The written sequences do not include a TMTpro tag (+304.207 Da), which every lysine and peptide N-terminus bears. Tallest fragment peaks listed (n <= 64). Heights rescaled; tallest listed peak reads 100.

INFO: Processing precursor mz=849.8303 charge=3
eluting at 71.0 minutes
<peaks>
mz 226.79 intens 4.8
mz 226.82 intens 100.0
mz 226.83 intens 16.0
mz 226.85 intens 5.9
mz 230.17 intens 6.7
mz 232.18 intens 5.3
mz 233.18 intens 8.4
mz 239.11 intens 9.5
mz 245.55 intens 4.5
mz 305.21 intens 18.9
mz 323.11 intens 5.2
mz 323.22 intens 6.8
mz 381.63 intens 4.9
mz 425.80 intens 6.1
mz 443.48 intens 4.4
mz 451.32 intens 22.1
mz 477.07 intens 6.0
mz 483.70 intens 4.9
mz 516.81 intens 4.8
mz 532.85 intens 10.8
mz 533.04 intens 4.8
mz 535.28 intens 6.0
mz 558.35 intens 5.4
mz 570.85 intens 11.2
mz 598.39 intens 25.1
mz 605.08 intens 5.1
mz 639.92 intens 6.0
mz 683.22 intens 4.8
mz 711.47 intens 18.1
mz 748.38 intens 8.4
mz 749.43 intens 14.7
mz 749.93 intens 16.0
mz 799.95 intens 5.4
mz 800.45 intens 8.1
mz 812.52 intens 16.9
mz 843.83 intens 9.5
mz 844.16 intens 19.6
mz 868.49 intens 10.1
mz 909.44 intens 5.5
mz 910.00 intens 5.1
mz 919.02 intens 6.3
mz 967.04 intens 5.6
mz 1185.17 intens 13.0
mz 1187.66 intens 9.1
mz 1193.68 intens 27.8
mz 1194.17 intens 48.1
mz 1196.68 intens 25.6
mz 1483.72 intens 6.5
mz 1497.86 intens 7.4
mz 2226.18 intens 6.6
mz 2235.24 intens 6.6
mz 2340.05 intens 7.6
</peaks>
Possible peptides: {"FKQQLEDTHTLFK": "99%"}
Mods: only the fixed ones
Chemical formula: C99[13C]21H190N22[15N]6O31
Calculated monoisotopic mass: 2546.4678 Da
Mass error: +0.5 ppm
Share of listed intensity explained: 36%
Backbone bonds with an ion: 7 of 12
Protein's organism: Bdellovibrio bacteriovorus
Neutral mass: 2546.469 Da
Residues the ladder does not order: F1-Q4, L5-D7
Ions assigned:
<peaks>
mz 226.79 intens 4.8 <?>
mz 226.82 intens 100.0 <?>
mz 226.83 intens 16.0 <?>
mz 226.85 intens 5.9 <?>
mz 230.17 intens 6.7 <?>
mz 232.18 intens 5.3 <?>
mz 233.18 intens 8.4 <?>
mz 239.11 intens 9.5 <?>
mz 245.55 intens 4.5 <?>
mz 305.21 intens 18.9 <whole tag>
mz 323.11 intens 5.2 <?>
mz 323.22 intens 6.8 <?>
mz 381.63 intens 4.9 <?>
mz 425.80 intens 6.1 <?>
mz 443.48 intens 4.4 <?>
mz 451.32 intens 22.1 <y1>
mz 477.07 intens 6.0 <?>
mz 483.70 intens 4.9 <?>
mz 516.81 intens 4.8 <y6-H2O^2+>
mz 532.85 intens 10.8 <?>
mz 533.04 intens 4.8 <?>
mz 535.28 intens 6.0 <?>
mz 558.35 intens 5.4 <?>
mz 570.85 intens 11.2 <b4^2+>
mz 598.39 intens 25.1 <y2>
mz 605.08 intens 5.1 <?>
mz 639.92 intens 6.0 <?>
mz 683.22 intens 4.8 <?>
mz 711.47 intens 18.1 <y3>
mz 748.38 intens 8.4 <?>
mz 749.43 intens 14.7 <b7^2+>
mz 749.93 intens 16.0 <b7^2+ iso1>
mz 799.95 intens 5.4 <b8^2+>
mz 800.45 intens 8.1 <b8^2+ iso1>
mz 812.52 intens 16.9 <y4>
mz 843.83 intens 9.5 <precursor-H2O^3+>
mz 844.16 intens 19.6 <precursor-NH3^3+>
mz 868.49 intens 10.1 <b9^2+>
mz 909.44 intens 5.5 <?>
mz 910.00 intens 5.1 <b10-H2O^2+>
mz 919.02 intens 6.3 <b10^2+>
mz 967.04 intens 5.6 <b11-NH3^2+>
mz 1185.17 intens 13.0 <?>
mz 1187.66 intens 9.1 <?>
mz 1193.68 intens 27.8 <?>
mz 1194.17 intens 48.1 <?>
mz 1196.68 intens 25.6 <?>
mz 1483.72 intens 6.5 <?>
mz 1497.86 intens 7.4 <b7>
mz 2226.18 intens 6.6 <?>
mz 2235.24 intens 6.6 <?>
mz 2340.05 intens 7.6 <?>
</peaks>

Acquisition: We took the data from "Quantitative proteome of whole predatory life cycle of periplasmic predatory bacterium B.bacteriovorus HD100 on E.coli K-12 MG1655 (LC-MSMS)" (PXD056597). Biological source: Bdellovibrio bacteriovorus HD100. Recorded for this sample: strain: HD100 and K-12 MG1655; material: cell pellet; genotype: wild type; medium: Ca/HEPES buffer. Digestion protease: trypsin. What were the spectra measured on? Orbitrap Fusion Lumos.